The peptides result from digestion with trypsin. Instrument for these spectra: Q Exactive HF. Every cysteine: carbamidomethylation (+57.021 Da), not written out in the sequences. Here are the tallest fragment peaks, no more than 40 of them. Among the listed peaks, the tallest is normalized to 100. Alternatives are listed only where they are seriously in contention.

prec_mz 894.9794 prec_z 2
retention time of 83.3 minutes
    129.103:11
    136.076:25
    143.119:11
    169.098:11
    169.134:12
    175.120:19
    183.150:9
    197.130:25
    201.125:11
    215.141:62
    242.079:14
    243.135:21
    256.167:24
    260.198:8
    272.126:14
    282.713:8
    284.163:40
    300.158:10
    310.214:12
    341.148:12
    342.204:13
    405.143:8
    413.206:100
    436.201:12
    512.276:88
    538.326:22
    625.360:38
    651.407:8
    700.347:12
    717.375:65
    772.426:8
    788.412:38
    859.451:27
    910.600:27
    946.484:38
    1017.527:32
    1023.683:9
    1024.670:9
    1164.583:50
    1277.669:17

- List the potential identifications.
  [Acetyl]-AGLEVLFASAAPAITCR [0.99]

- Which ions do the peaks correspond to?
  b4+ (413.206) | b5+ (512.276) | y6+ (717.375) | internal-IT (215.141) | y11+ (1164.583) | b3+ (284.163) | y9+ (946.484) | b6+ (625.360) | y7+ (788.412) | y10+ (1017.527) | y8+ (859.451) | internal-IT-H2O (197.130) | a3+ (256.167) | internal-LE (243.135) | y1+ (175.120) | y12+ (1277.669) | internal-LEV (342.204) | y6-NH3+ (700.347) | y3+ (436.201) | internal-AP (169.098) | internal-GLE (300.158) | b7+ (772.426)

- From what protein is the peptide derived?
  Proteasome inhibitor PI31 subunit (PSMF1, Q92530), residues 2 to 18.

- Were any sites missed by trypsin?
  Count: 0.

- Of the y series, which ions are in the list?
  y1, y3, y6, y7, y8, y9, y10, y11 and y12.

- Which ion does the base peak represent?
  m/z 413.206 is labelled b4+, which refers to the first 4 residues (AGLE), charge 1+.